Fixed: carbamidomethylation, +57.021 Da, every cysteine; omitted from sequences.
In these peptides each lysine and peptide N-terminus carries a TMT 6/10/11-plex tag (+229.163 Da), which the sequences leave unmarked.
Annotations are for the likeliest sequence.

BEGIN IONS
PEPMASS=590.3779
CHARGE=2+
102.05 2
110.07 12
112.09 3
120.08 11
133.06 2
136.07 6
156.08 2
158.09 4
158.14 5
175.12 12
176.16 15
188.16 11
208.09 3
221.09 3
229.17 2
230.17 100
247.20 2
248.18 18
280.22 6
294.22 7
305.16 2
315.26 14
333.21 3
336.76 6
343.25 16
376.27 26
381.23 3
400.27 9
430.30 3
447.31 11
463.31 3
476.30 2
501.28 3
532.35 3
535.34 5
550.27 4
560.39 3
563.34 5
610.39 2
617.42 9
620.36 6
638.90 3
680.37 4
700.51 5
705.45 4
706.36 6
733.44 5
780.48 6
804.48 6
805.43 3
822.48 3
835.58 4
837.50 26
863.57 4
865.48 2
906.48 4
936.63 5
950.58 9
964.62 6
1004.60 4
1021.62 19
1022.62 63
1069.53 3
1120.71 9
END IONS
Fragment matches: immonium Y (136.07), cleaved tag (230.17), a1 (315.26), b1 (343.25), y1 (376.27), b2 (400.27), y2 (447.31), a3 (535.34), y3 (560.39), b3 (563.34), y4 (617.42), b4 (620.36), a5 (705.45), b5 (733.44), y5 (780.48), b6 (804.48), y6 (837.50)
Top hit: IGYGLAK
Assignment confidence: very strong
Mods: only the fixed ones | Formula: C50[13C]8H96N10[15N]2O13 | Calculated monoisotopic mass: 1178.7429 Da | Error: -1.4 ppm | Intensity explained: 45% | Bond coverage: 6 of 6 | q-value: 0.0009 | Source protein: Proline dehydrogenase (NEMVEDRAFT_v1g115782, A7SEU7) | Residues: 222-228 | Precursor neutral mass: 1178.741 Da | Residues whose order the peaks leave open: none

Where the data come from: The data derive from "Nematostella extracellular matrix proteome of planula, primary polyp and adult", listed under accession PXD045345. Taxonomy: Nematostella vectensis. Sample details: material: decellularized mesoglea (extracellular matrix). The digest was prepared with trypsin. The instrument was Q Exactive.